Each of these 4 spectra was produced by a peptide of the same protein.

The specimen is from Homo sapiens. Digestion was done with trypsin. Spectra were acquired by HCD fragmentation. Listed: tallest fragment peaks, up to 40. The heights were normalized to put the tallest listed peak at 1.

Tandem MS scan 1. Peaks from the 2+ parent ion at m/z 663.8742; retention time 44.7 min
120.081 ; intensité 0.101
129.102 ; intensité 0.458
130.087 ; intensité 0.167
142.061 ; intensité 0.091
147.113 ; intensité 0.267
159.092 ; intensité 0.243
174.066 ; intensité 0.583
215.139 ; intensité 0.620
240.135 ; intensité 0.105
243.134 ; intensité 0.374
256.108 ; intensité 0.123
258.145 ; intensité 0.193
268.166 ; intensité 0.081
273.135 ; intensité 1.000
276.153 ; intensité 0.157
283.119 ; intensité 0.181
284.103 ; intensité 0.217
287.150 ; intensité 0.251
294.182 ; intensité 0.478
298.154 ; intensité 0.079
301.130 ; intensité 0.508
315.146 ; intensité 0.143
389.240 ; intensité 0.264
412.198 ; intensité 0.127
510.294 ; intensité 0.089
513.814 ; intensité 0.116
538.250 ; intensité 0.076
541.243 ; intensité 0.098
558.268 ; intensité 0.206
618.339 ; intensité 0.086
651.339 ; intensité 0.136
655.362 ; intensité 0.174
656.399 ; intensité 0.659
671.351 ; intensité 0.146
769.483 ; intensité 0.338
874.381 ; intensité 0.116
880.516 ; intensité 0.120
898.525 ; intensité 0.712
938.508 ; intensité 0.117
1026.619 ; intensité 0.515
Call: NWKELPAVLEK (prob. 99%)
Fragment matches: a2+ = 273.14 | y8+ = 898.53 | y6+ = 656.40 | int(EL-CO) = 215.14 | y9+ = 1026.62 | b2+ = 301.13 | y1-H2O+ = 129.10 | int(EL) = 243.13 | y7+ = 769.48 | y1+ = 147.11 | y3+ = 389.24 | Imm-W = 159.09 | b2-NH3+ = 284.10 | b4+ = 558.27 | y2-H2O+ = 258.15 | b2-H2O+ = 283.12 | p-NH3++ = 655.36 | y1-NH3+ = 130.09 | y2+ = 276.15 | b5+ = 671.35 | b3-NH3+ = 412.20 | y8-H2O+ = 880.52 | b8+ = 938.51 | y9++ = 513.81 | b4-NH3+ = 541.24 | int(PAVLE) = 510.29 | int(PAV) = 268.17

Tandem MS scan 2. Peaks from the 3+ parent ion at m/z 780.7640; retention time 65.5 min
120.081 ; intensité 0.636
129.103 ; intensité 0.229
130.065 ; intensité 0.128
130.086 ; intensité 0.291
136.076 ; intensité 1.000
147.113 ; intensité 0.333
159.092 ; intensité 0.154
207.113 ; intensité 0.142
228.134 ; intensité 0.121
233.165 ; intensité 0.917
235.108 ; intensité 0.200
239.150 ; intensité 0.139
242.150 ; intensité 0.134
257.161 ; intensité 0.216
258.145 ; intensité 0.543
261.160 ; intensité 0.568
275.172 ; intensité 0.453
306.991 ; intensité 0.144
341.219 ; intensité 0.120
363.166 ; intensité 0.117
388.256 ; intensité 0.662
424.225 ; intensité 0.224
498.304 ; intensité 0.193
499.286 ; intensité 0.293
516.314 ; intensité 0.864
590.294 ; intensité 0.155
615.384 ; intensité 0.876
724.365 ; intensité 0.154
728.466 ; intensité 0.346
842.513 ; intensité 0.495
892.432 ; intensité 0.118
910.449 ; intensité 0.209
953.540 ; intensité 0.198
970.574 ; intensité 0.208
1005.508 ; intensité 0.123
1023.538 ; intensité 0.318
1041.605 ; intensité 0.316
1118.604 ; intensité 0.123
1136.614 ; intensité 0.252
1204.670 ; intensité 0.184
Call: IFYATQWLLYAQNLVQIQK (prob. 99%)
Fragment matches: Imm-Y = 136.08 | a2+ = 233.17 | y5+ = 615.38 | y4+ = 516.31 | y3+ = 388.26 | Imm-F = 120.08 | b2+ = 261.16 | y2-NH3+ = 258.15 | y7+ = 842.51 | y2+ = 275.17 | y6+ = 728.47 | y1+ = 147.11 | b8+ = 1023.54 | y9+ = 1041.61 | y4-NH3+ = 499.29 | y1-NH3+ = 130.09 | b9+ = 1136.61 | y1-H2O+ = 129.10 | b3+ = 424.23 | y2-H2O+ = 257.16 | b7+ = 910.45 | y8+ = 970.57 | int(YA) = 235.11 | y8-NH3+ = 953.54 | y4-H2O+ = 498.30 | y10+ = 1204.67 | Imm-W = 159.09 | b6+ = 724.37 | int(YA-CO) = 207.11 | int(QI) = 242.15 | b9-H2O+ = 1118.60 | int(NL) = 228.13 | int(LVQ) = 341.22 | b7-H2O+ = 892.43 | int(YAQ) = 363.17

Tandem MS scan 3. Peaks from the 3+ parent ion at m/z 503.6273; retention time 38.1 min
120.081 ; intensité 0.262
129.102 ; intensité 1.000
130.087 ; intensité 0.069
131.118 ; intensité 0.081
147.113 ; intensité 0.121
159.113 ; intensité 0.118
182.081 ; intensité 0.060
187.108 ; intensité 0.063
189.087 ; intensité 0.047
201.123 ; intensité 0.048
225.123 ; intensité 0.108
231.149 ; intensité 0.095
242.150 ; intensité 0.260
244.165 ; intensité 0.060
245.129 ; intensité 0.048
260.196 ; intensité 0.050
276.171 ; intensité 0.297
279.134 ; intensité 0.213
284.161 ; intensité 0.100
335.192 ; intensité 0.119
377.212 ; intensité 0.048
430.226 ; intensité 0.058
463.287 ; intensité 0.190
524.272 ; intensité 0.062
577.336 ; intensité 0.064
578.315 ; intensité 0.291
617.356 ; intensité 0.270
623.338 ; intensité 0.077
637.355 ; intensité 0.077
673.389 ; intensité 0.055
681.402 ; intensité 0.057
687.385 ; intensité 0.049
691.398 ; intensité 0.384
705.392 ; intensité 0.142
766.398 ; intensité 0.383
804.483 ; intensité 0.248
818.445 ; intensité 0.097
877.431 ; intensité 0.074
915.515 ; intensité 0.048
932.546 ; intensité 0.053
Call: FKTSLQILDKSTK (prob. 99%)
Fragment matches: y1-H2O+ = 129.10 | y6+ = 691.40 | b2+ = 276.17 | y5+ = 578.32 | y11++ = 617.36 | Imm-F = 120.08 | int(LQ) = 242.15 | y7+ = 804.48 | y4+ = 463.29 | b6+ = 705.39 | y1+ = 147.11 | y3+ = 335.19 | y1-NH3+ = 130.09 | b5+ = 577.34 | y12++ = 681.40 | y6-H2O+ = 673.39 | y8+ = 932.55 | b6-H2O+ = 687.39 | int(SL) = 201.12 | y8-NH3+ = 915.52 | int(TS) = 189.09

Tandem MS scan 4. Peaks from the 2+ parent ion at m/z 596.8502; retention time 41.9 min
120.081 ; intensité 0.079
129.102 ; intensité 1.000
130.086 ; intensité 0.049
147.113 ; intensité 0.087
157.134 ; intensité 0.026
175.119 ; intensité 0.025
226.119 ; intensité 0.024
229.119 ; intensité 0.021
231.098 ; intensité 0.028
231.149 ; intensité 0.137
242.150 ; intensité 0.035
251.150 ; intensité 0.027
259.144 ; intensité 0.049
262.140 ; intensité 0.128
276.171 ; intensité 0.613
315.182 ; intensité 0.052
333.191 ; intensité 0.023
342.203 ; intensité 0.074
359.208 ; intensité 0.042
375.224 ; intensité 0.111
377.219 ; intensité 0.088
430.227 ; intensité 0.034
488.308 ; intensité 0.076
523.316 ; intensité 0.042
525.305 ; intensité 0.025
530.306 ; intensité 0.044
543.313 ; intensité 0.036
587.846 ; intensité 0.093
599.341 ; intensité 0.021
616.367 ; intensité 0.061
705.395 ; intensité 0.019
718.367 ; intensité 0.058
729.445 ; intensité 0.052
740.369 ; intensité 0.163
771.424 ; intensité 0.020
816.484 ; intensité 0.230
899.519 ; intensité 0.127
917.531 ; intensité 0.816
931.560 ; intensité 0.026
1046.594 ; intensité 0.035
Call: FKTSLQILDK (prob. 99%)
Fragment matches: y1-H2O+ = 129.10 | y8+ = 917.53 | b2+ = 276.17 | y7+ = 816.48 | y2+ = 262.14 | y8-H2O+ = 899.52 | y3+ = 375.22 | p-H2O++ = 587.85 | b3+ = 377.22 | y1+ = 147.11 | Imm-F = 120.08 | y4+ = 488.31 | int(ILD) = 342.20 | y5+ = 616.37 | y6+ = 729.45 | b2-NH3+ = 259.14 | y1-NH3+ = 130.09 | y9++ = 523.32 | b3-H2O+ = 359.21 | b9+ = 1046.59 | int(LQ) = 242.15 | int(TSLQ) = 430.23 | b8+ = 931.56 | int(LD) = 229.12 | y5-NH3+ = 599.34 | b6+ = 705.40

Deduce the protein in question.
Ribitol-5-phosphate xylosyltransferase 1 (RXYLT1, Q9Y2B1).

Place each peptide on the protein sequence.
FKTSLQILDK (81-90), FKTSLQILDKSTK (81-93), IFYATQWLLYAQNLVQIQK (174-192), NWKELPAVLEK (388-398).

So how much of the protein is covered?
The covered part amounts to 43 of 443 residues (10%).